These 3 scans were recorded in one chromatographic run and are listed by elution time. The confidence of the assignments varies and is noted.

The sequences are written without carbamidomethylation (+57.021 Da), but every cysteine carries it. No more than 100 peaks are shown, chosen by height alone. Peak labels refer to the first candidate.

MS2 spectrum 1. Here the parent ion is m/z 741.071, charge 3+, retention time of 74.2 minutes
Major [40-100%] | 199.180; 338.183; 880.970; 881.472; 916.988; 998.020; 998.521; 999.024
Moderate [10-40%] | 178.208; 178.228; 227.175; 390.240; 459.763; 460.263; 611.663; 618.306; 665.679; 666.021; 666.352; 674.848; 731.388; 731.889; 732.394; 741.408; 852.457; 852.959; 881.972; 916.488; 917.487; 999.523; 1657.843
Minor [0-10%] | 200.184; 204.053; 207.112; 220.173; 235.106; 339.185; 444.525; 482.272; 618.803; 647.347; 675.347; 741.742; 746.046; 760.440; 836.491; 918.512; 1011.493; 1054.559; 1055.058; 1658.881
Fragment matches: y2 +YR = 338.18, y7 = 918.51, y7 2+ = 459.76, y10 2+ +SDD = 618.31, y11 2+ +L = 674.85, y12 2+ +I = 731.39, y13 2+ +K(+114.04) = 852.46, y14 2+ +G = 880.97, y15 2+ +A = 916.49, y16 2+ +Y = 998.02, y16 3+ = 665.68, y17 2+ +I = 1054.56, b2 +LI = 227.18, b3 +Y = 390.24, b6 +AGK(+114.04) = 760.44, a2 = 199.18, int YA-CO = 207.11, int YA = 235.11, int PIRD = 482.27, a2 M+1 = 200.18, y2 M+1 = 339.19, y7 2+ M+1 = 460.26, y10 2+ M+1 = 618.80, y11 2+ M+1 = 675.35, y12 2+ M+1 = 731.89, y12 2+ M+2 = 732.39, y13 2+ M+1 = 852.96, y14 2+ M+1 = 881.47, y14 2+ M+2 = 881.97, y15 2+ M+1 = 916.99, y15 2+ M+2 = 917.49, y16 2+ M+1 = 998.52, y16 2+ M+2 = 999.02, y16 2+ M+3 = 999.52, y17 2+ M+1 = 1055.06
Assignment: LIYAGK(+114.04)ILSDDVPIRDYR (0.99)
Calculated monoisotopic mass: 2220.1903 Da | Taxon: Homo sapiens

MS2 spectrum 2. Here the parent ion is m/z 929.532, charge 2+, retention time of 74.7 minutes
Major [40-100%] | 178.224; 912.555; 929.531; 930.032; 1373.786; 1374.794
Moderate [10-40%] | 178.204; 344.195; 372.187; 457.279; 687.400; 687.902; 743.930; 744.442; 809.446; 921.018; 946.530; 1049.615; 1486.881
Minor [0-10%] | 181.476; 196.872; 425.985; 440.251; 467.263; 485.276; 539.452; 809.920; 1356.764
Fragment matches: y11 = 1373.79, y11 2+ = 687.40, y12 +I = 1486.88, y12 2+ = 743.93, b2 +K(+114.04)E = 372.19, b3 +I = 485.28, y11-NH3 = 1356.76, b3-H2O = 467.26, a2 = 344.20, a3 = 457.28, prec-NH3 2+ = 921.02, prec 2+ = 929.53, y11 2+ M+1 = 687.90, prec 2+ M+1 = 930.03, y11 M+1 = 1374.79
Assignment: K(+114.04)EIKQLKQVIETMR (0.60); anything else (0.40)

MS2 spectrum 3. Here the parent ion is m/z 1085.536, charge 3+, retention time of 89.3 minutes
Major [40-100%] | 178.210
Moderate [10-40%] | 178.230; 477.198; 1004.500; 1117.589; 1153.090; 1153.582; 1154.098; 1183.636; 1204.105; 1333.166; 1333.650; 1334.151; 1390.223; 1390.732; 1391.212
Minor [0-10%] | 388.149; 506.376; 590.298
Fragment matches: y9 = 1004.50, y10 +I = 1117.59, y20 2+ = 1153.09, b4 = 477.20, b23 2+ = 1333.17, b3-H2O = 388.15
Assignment: EEFAIMQTPAGELYDK(+114.04)SIIQSAQQDSIK (0.60); anything else (0.40)

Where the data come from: The sample originates from Homo sapiens. Conditions of this sample: strain: HEK293T; material: cells; extract: K-ε-GG ubiquitin remnant peptide enrichment. The proteins underwent trypsin digestion. Acquisition: HCD on Orbitrap Fusion Lumos.